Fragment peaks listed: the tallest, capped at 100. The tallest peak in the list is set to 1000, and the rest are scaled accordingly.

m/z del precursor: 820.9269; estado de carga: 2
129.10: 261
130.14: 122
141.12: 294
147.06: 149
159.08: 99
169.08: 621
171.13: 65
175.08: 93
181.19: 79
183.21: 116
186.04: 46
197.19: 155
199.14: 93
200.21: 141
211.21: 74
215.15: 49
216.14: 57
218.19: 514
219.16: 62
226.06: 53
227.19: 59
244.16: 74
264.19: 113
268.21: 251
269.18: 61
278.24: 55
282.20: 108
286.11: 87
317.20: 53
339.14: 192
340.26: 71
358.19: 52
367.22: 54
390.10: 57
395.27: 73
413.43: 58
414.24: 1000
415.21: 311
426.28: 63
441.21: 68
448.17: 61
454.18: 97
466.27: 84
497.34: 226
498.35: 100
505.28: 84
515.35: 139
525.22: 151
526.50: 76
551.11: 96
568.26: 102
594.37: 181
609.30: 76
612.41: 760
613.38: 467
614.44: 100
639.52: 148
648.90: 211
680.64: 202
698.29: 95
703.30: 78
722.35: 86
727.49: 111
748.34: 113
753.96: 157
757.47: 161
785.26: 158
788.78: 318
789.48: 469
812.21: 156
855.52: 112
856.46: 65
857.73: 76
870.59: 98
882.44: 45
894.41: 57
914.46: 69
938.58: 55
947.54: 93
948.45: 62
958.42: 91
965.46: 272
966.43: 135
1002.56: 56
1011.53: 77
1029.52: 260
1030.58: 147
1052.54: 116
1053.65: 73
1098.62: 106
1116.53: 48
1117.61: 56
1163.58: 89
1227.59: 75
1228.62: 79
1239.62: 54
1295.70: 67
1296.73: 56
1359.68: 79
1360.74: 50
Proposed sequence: APLGWNM(ox)KDPTPVAK
Certainty: firm
Elemental formula: C74H117N19O21S
Bonds covered: 13 of 14
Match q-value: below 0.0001
Species: Mycolicibacterium smegmatis
Fragment ions: 129.10 = y1-H2O | 141.12 = a2 | 147.06 = y1 | 159.08 = immonium W | 169.08 = b2 | 200.21 = y2-H2O | 218.19 = y2 | 264.19 = b3-H2O | 282.20 = b3 | 317.20 = y3 | 339.14 = b4 | 414.24 = y4 | 415.21 = y4 M+1 | 497.34 = a5 or y5-H2O | 515.35 = y5 | 525.22 = b5 | 594.37 = y6-H2O | 612.41 = y6 | 727.49 = y7 | 855.52 = y8 | 856.46 = y8 M+1 | 914.46 = b8 | 1002.56 = y9 | 1011.53 = b9-H2O | 1029.52 = b9 | 1030.58 = b9 M+1 | 1116.53 = y10 | 1227.59 = b11 | 1359.68 = y12 | 1360.74 = y12 M+1

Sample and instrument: The sample was taken from Mycolicibacterium smegmatis. Cleaved with trypsin. Spectrometer: Orbitrap Fusion. The fragment scans are low resolution (about ±0.5 m/z).